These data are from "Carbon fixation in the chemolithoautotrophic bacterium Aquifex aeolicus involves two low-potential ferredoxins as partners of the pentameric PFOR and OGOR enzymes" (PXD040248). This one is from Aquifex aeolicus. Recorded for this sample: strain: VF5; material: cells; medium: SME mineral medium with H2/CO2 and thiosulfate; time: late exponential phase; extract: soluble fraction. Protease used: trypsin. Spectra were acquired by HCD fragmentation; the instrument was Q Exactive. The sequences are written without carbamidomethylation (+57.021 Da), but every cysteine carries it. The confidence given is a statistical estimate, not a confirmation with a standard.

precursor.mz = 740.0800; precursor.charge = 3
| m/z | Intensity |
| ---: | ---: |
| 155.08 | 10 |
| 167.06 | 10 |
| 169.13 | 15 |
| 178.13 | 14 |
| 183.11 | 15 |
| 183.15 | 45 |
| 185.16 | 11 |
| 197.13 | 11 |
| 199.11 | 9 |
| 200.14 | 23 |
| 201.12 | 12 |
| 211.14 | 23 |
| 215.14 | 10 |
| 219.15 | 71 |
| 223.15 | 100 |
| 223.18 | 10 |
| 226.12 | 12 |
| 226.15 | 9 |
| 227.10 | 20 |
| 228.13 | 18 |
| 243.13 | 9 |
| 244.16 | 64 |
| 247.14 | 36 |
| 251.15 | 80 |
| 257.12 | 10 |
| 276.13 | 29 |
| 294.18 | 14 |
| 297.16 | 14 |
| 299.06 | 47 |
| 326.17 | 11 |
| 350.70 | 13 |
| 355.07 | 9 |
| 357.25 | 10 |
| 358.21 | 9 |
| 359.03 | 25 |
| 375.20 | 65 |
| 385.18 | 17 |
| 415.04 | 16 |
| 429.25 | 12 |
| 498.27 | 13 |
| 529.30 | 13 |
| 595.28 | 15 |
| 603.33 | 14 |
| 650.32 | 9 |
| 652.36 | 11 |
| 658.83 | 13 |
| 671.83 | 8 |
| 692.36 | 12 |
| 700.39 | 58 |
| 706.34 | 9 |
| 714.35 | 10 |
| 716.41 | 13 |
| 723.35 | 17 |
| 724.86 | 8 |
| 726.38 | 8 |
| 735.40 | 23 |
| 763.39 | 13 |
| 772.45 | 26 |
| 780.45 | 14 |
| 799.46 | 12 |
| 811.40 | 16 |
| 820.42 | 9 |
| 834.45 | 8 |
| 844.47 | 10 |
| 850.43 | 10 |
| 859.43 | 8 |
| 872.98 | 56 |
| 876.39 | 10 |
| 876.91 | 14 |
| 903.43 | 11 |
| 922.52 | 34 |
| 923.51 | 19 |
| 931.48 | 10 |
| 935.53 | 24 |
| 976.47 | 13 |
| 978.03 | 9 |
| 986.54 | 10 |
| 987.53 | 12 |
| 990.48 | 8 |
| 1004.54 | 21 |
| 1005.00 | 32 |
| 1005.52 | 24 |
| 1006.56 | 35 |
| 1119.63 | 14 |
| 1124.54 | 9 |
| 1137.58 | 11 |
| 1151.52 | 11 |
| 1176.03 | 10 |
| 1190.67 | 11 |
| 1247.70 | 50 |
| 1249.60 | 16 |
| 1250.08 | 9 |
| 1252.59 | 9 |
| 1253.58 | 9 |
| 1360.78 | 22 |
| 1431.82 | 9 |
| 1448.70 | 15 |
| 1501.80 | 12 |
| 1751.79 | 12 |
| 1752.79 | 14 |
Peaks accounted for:
219.15	a2
375.20	b3
244.16	y2
872.98	y18++
1247.70	y12
247.14	b2
1006.56	y9
922.52	y19++
772.45	y7
935.53	y8
1360.78	y13
780.45	y15++
1119.63	y10
716.41	y14++
1190.67	y11
257.12	internal GAQ
986.54	y20++
357.25	y3
844.47	y17++
931.48	b19++
978.03	y20-NH3++
1431.82	y14
226.15	y2-H2O
Best candidate: VFQVGGAQAIGALAYGTEKIPK, confident, 99%
Modified residues: none | Monoisotopic mass: 2217.2158 Da | Precursor error: +1.1 ppm | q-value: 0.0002 | Source protein: Histidinol dehydrogenase (hisD, O66976) | Taxon: Aquifex aeolicus | Measured neutral mass: 2217.218 Da | Order not fixed by the main ion series: V1-F2, G6-A7, G16-K19, P21-K22